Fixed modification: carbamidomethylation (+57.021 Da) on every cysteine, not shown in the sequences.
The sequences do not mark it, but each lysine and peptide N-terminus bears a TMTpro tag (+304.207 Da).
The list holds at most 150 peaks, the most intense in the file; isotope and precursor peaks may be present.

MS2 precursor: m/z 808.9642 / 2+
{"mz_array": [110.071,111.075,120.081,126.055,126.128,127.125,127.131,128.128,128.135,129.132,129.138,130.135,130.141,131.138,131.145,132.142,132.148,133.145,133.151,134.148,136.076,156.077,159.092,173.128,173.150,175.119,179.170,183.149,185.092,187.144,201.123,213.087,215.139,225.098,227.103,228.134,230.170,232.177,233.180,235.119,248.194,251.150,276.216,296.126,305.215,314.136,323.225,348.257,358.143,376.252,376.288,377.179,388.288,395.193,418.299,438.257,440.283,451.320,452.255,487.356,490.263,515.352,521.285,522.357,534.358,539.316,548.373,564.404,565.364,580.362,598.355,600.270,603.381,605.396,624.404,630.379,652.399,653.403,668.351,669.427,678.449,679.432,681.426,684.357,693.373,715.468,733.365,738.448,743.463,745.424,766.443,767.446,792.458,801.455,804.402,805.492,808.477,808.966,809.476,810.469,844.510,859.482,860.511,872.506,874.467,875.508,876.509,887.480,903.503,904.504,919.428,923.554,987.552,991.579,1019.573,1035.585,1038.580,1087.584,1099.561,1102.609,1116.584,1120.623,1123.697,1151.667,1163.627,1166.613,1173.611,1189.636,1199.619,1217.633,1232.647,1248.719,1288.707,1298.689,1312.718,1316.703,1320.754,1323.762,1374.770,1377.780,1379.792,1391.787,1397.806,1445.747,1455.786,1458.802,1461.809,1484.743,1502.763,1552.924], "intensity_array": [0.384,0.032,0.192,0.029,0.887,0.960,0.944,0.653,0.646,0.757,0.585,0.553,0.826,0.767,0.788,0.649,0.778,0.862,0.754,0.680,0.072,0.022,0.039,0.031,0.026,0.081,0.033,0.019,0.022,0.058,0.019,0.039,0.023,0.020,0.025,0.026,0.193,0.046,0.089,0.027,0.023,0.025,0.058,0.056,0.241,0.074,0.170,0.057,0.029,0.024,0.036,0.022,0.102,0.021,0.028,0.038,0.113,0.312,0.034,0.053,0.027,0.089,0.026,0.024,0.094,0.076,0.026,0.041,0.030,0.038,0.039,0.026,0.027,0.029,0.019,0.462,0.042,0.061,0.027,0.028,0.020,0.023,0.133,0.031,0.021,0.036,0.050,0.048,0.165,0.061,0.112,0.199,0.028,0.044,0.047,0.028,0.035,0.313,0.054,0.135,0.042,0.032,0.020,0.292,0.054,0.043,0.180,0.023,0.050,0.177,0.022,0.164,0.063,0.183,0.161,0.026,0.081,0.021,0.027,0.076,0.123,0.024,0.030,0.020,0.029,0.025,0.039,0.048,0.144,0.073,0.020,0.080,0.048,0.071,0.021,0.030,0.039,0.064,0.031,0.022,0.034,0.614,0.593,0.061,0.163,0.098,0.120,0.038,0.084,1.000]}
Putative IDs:
  PLDIEFM[Oxidation]K	0.65
  PLDLEFM[Oxidation]K	0.30
The sequence fits with Ile and with Leu.
Neutral mass: 1615.914 Da
Identified fragments for the leading candidate: 127.125 is tag reporter | 127.131 is tag reporter | 126.128 is tag reporter | 133.145 is tag reporter | 130.141 is tag reporter | 131.145 is tag reporter | 132.148 is tag reporter | 131.138 is tag reporter | 129.132 is tag reporter | 133.151 is tag reporter | 134.148 is tag reporter | 128.128 is tag reporter | 132.142 is tag reporter | 128.135 is tag reporter | 129.138 is tag reporter | 130.135 is tag reporter | 630.379 is b3 | 808.966 is precursor^2 | 451.320 is y1 | 872.506 is b5 | 305.215 is intact tag | 120.081 is imm. F | 991.579 is a6 | 743.463 is b4 | 923.554 is y5-CH4SO | 1019.573 is b6 | 810.469 is y4-CH4SO | 681.426 is y3-CH4SO | 534.358 is y2-CH4SO | 515.352 is b2 | 1038.580 is y6-CH4SO | 1102.609 is b7-CH4SO | 987.552 is y5 | 745.424 is y3 | 874.467 is y4 | 487.356 is a2 | 844.510 is a5 | 598.355 is y2 | 715.468 is a4 | 1166.613 is b7 | 1151.667 is y7-CH4SO

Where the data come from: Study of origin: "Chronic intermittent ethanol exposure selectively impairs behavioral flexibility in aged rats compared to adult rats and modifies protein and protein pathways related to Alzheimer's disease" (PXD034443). Species of origin: Rattus norvegicus. Recorded for this sample: material: hippocampus; time: young adult (8 weeks old at start); tmt mix: ethanol gavage and water gavage rats; fraction: 6. The enzyme used for digestion was trypsin. Source instrument: Q Exactive HF.